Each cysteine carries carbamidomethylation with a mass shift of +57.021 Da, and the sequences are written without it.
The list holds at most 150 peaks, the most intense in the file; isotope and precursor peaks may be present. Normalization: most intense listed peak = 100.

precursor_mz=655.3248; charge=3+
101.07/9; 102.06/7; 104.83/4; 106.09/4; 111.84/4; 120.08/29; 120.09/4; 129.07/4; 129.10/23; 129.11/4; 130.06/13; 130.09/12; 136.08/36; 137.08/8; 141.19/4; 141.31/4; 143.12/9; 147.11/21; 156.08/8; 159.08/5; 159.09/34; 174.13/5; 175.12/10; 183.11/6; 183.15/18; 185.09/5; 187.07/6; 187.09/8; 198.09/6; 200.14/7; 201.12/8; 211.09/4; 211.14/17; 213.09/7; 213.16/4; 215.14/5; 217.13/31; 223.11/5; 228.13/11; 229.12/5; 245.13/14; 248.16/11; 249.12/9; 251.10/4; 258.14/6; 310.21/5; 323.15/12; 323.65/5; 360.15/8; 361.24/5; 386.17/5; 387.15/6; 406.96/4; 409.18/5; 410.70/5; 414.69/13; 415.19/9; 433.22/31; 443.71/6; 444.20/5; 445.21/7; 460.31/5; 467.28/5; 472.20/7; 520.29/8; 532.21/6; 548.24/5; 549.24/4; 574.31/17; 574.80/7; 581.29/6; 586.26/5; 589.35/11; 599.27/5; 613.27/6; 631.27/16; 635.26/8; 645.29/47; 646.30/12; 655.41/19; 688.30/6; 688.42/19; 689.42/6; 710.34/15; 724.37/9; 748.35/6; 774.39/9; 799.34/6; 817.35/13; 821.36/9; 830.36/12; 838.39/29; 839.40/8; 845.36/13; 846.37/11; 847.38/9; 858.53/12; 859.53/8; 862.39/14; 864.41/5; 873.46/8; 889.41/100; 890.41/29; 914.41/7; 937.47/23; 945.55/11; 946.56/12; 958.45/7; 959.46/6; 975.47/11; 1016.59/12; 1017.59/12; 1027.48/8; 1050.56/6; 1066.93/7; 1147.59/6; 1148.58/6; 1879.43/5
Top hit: VGDDLMWPLVQEM[Oxidation]STVK (99%)
Mods: oxidation on M13 | Elemental formula: C86H138N20O28S2 | Monoisotopic mass: 1962.9431 Da | Mass error: +4.8 ppm | Bond coverage: 9 of 16 | Observed mass: 1962.953 Da
Peak identities: 101.07 (Q immonium), 102.06 (E immonium), 129.10 (a2), 130.09 (y1-NH3), 147.11 (y1), 159.09 (W immonium), 310.21 (PLV internal), 387.15 (b4), 410.70 (y7-H2O²⁺), 574.31 (y10²⁺), 581.29 (y5), 613.27 (b6-H2O), 631.27 (b6), 710.34 (y6), 774.39 (y7-CH4SO), 799.34 (b7-H2O), 817.35 (b7), 821.36 (y7-NH3), 838.39 (y7), 839.40 (y7 iso1), 873.46 (y8-CH4SO), 914.41 (b8), 937.47 (y8), 1027.48 (b9), 1050.56 (y9), 1147.59 (y10)

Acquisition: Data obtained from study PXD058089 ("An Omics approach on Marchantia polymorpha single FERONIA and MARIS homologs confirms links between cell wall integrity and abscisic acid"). Derived from Marchantia polymorpha. Conditions of this sample: run type: fraction series; material: thallus with rhizoids; pooled conditions: Tak-1, Tak-2, Mpfer-1, Mpmri-1; extract: strong cation exchange fractionation; fraction: SCX fraction 5. The protease here was trypsin. Run on Q Exactive Plus, fragmented with HCD.